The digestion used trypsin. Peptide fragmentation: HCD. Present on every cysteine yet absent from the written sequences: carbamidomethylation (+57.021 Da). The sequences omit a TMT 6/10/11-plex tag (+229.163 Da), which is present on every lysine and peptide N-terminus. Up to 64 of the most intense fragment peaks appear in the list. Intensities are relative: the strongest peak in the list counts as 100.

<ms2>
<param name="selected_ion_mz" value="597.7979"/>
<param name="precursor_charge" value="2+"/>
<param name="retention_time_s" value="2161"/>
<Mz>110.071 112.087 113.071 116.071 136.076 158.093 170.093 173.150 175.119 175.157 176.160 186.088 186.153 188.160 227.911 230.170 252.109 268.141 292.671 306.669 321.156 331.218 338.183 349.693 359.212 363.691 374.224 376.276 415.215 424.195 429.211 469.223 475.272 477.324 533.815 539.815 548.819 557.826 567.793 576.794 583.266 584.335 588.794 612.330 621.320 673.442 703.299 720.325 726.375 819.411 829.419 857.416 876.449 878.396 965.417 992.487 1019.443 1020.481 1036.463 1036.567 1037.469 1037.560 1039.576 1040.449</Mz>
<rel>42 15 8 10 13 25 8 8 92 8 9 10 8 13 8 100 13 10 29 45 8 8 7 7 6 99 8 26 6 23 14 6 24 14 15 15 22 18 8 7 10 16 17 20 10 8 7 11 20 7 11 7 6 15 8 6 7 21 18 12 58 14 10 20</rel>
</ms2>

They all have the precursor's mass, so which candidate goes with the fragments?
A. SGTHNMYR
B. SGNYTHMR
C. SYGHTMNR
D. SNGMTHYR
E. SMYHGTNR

Choice A, SGTHNMYR.

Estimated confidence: 99%
Peak assignments: y1 (175.12) | y2 (338.18) | y3 (469.22) | y4 (583.27) | y5 (720.33) | y7 (878.40) | b2 (374.22) | b3 (475.27) | b4 (612.33) | b4^2 (306.67) | b5 (726.38) | b5^2 (363.69) | b6 (857.42) | b6^2 (429.21) | b7 (1020.48) | y1-17 (158.09) | y2-17 (321.16) | y5-17 (703.30) | a4 (584.34) | a6 (829.42) | a7 (992.49) | prec-18^2 (588.79) | internal HN (252.11) | immonium H (110.07) | immonium R-17 (112.09) | immonium Y (136.08) | intact tag (230.17)